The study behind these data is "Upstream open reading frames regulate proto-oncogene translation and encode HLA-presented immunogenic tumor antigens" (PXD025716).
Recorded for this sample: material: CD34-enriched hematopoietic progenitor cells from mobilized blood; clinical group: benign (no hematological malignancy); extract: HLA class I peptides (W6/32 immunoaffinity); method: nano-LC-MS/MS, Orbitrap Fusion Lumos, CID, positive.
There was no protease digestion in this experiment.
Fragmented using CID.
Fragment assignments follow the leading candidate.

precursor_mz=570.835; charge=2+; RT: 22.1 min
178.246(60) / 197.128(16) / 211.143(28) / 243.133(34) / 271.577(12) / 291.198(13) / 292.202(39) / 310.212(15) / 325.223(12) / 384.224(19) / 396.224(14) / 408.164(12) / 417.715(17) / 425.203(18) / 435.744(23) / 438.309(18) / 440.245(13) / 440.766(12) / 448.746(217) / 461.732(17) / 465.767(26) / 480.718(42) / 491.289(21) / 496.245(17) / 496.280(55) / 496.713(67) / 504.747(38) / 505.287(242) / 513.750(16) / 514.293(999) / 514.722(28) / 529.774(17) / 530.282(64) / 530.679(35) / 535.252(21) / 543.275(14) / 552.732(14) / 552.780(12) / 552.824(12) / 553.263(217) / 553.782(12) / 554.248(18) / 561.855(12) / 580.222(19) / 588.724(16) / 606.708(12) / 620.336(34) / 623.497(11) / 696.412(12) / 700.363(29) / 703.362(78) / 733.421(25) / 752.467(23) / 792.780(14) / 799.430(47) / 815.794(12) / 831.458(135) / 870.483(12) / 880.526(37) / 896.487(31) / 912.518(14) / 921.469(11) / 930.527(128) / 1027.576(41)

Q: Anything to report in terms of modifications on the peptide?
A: The answer is no.

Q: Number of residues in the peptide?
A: The peptide has 11 residues.

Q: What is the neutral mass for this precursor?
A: Result 1139.655 Da; calc: (m/z − 1.00728) × 2.

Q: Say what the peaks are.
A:
PV internal: 197.128
b2: 211.143
y2-H2O: 243.133
b3-H2O: 292.202
b3: 310.212
PVK internal: 325.223
b4: 438.309
b9^2+: 440.766
y9^2+: 465.767
b10-H2O^2+: 496.280
b10^2+: 505.287
y10^2+: 514.293
y7: 703.362
b7: 752.467
y8: 831.458
b9: 880.526
y9-H2O: 912.518
y9: 930.527
y10: 1027.576

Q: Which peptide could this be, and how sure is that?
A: IPVKKGEGAEL
Conf.: high, 99%

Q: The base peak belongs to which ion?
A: Assignment for m/z 514.293: y10^2+, i.e. the last 10 residues (PVKKGEGAEL), charge 2+.

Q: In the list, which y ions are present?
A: y7, y8, y9 and y10.

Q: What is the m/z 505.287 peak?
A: m/z 505.287 is identified as b10^2+, representing the first 10 residues (IPVKKGEGAE), charge 2+.